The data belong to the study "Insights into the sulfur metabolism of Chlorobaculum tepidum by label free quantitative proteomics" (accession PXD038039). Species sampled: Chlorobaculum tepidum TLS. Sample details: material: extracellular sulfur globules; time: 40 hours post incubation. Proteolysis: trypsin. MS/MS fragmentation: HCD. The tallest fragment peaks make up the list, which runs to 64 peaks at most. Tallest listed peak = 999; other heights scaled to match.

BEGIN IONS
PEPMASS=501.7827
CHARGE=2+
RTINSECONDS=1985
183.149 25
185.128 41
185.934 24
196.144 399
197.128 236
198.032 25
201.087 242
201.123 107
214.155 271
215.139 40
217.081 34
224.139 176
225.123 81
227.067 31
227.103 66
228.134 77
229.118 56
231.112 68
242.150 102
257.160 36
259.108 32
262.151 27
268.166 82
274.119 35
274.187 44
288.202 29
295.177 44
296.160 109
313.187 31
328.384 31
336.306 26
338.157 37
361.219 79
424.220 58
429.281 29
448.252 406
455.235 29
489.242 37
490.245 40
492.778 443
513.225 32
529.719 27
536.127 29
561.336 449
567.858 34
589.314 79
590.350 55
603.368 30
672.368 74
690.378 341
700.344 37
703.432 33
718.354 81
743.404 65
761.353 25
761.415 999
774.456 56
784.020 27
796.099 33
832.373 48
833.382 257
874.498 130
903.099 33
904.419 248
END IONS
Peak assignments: 761.415 y(7), 561.336 y(5), 492.778 parent-H2O 2+, 448.252 y(4), 690.378 y(6), 214.155 a(2), 201.087 internal-AE, 224.139 b(2)-H2O, 874.498 y(8), 296.160 b(3)-NH3, 201.123 internal-LS, 242.150 b(2), 225.123 b(2)-NH3, 361.219 y(3), 672.368 y(6)-H2O, 743.404 y(7)-H2O, 424.220 b(4)-H2O, 274.187 y(2), 295.177 b(3)-H2O, 185.128 internal-LA, 257.160 y(2)-NH3, 313.187 b(3)
Suggested sequence: QLAELSSVR (confidence 0.99)
Modifications: none
Formula: C42H75N13O15
Theoretical neutral mass: 1001.5506 Da
Mass error: +0.3 ppm
Bonds covered: 7 of 8
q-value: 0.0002
Measured neutral mass: 1001.551 Da
Order not shown by the fragments: V8-R9